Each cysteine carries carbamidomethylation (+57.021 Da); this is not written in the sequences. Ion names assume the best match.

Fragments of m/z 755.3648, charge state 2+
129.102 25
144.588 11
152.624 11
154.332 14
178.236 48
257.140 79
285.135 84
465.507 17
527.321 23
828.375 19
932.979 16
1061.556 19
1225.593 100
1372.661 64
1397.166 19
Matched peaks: y1-18 (129.10), a2 (257.14), b2 (285.14), b7 (828.38), y10 (1225.59), y11 (1372.66)
Proposed peptide: HFAETLEYEDKK
Confidence: 90%
Formula: C68H100N16O23
Calculated monoisotopic mass: 1508.7147 Da
Error: +0.2 ppm
Share of listed intensity explained: 67%
Precursor neutral mass: 1508.715 Da
Order not shown by the fragments: A3-E7, Y8-K12

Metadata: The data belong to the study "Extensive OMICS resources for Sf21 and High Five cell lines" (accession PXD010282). Species listed for the study: Spodoptera frugiperda and Trichoplusia ni. Sample details: strain: High Five; material: cells; extract: tryptic peptides, high pH reversed-phase prefractionated; method: MaxQuant Andromeda peak list, HCD FTMS. Peptides were generated by digestion with trypsin. Peaks come from MaxQuant's processed lists, in which most multiply charged fragments are given as 1+.